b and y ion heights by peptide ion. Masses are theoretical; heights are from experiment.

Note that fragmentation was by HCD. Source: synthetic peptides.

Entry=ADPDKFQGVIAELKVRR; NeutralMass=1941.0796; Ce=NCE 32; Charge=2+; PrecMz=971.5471
175.119|9 y1+;
671.468|2 y5+;
674.314|1 b6+;
772.475|32 y13++;
871.547|2 y7+;
878.515|100 y15++;
984.631|2 y8+;
1140.721|2 y10+
$$$$

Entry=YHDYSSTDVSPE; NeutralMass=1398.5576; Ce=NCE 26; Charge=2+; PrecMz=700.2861
245.113|100 y2+;
301.130|2 b2+;
332.145|20 y3+;
416.156|2 b3+;
485.183|2 b8++;
578.233|2 b10++;
579.220|2 b4+;
666.252|2 b5+;
969.358|7 b8+;
1068.427|11 b9+;
1155.459|24 b10+
$$$$

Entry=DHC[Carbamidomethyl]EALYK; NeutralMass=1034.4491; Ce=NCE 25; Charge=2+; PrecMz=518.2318
147.113|35 y1+;
253.093|100 b2+;
310.176|32 y2+;
363.647|1 b6++;
413.124|13 b3+;
423.260|6 y3+;
460.718|75 y7++;
494.297|12 y4+;
542.166|9 b4+;
613.203|22 b5+;
623.340|14 y5+;
726.288|40 b6+;
783.371|85 y6+;
889.351|19 b7+
$$$$

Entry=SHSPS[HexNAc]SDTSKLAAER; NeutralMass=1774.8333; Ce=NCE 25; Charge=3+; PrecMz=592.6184
175.119|6 y1+;
225.098|100 b2+;
312.130|48 b3+;
375.199|3 y3+;
387.727|1 y7++;
438.251|13 y8++;
446.236|9 y4+;
559.320|10 y5+;
687.415|1 y6+;
732.862|47 y12++;
774.447|2 y7+;
776.378|73 y13++;
901.353|1 b7+
$$$$

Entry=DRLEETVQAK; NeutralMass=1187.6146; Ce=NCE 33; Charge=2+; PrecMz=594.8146
147.113|100 y1+;
218.150|50 y2+;
346.208|16 y3+;
537.301|20 y9++;
643.305|34 b5+;
744.352|85 b6+;
843.421|81 b7+;
971.479|84 b8+;
1042.516|35 b9+
$$$$

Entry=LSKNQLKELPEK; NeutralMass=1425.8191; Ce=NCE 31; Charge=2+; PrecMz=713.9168
147.113|22 y1+;
201.123|7 b2+;
276.155|8 y2+;
329.218|8 b3+;
373.208|100 y3+;
443.261|10 b4+;
486.292|23 y4+;
549.811|8 y9++;
571.320|9 b5+;
613.859|42 y10++;
615.335|13 y5+;
640.864|9 b11++;
657.375|46 y11++;
684.404|13 b6+;
743.430|20 y6+;
856.514|18 y7+;
941.541|15 b8+;
984.572|11 y8+;
1054.625|38 b9+;
1098.615|37 y9+;
1226.710|4 y10+;
1280.721|7 b11+
$$$$

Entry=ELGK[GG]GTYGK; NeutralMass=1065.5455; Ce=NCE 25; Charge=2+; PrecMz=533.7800
147.113|4 y1+;
204.134|14 y2+;
243.134|8 b2+;
367.198|8 y3+;
384.206|5 y6++;
412.717|18 y7++;
468.245|14 y4+;
469.259|10 y8++;
525.267|100 y5+;
542.293|3 b4+;
767.405|3 y6+;
824.426|36 y7+;
863.426|2 b7+;
920.447|2 b8+
$$$$

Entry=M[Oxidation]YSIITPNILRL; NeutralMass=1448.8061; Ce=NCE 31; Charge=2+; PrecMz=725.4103
132.102|8 y1+;
288.203|8 y2+;
311.106|87 b2+;
398.138|32 b3+;
401.287|4 y3+;
511.222|11 b4+;
624.306|7 b5+;
659.863|4 b11++;
725.467|99 y6+;
826.515|93 y7+;
939.599|100 y8+;
1052.683|34 y9+;
1139.715|64 y10+;
1302.778|4 y11+
$$$$

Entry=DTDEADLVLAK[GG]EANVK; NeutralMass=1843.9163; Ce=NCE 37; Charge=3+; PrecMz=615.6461
147.113|23 y1+;
217.082|71 b2+;
246.181|12 y2+;
332.109|13 b3+;
360.224|24 y3+;
401.725|8 y6++;
431.261|48 y4+;
437.243|10 y7++;
461.151|10 b4+;
493.785|10 y8++;
532.189|8 b5+;
560.304|54 y5+;
647.216|11 b6+;
760.300|6 b7+;
802.442|54 y6+;
873.479|95 y7+;
986.563|100 y8+;
1085.631|30 y9+;
1198.715|8 y10+;
1313.742|3 y11+
$$$$

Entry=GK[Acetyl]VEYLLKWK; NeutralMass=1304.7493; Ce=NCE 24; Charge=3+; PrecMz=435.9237
147.113|2 y1+;
228.134|30 b2+;
287.689|2 y4++;
327.203|4 b3+;
333.192|7 y2+;
344.231|2 y5++;
425.763|11 y6++;
456.245|3 b4+;
461.287|7 y3+;
490.284|17 y7++;
539.818|100 y8++;
574.371|14 y4+;
619.309|4 b5+;
624.871|1 y9++;
687.455|7 y5+;
732.393|2 b6+;
850.519|19 y6+;
979.561|4 y7+
$$$$

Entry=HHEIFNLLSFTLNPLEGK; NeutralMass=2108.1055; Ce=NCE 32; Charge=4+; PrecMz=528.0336
147.113|6 y1+;
204.134|17 y2+;
272.160|31 y5++;
275.125|11 b2+;
329.182|7 y6++;
333.177|19 y3+;
389.685|50 b6++;
404.168|8 b3+;
446.227|47 b7++;
447.231|6 b11+++;
502.769|10 b8++;
517.252|21 b4+;
543.314|100 y5+;
546.285|13 b9++;
657.357|46 y6+;
664.320|18 b5+;
670.343|11 b11++;
770.441|17 y7+;
778.363|51 b6+;
871.488|16 y8+;
891.447|34 b7+;
1004.531|15 b8+;
1091.563|8 b9+;
1105.589|8 y10+
$$$$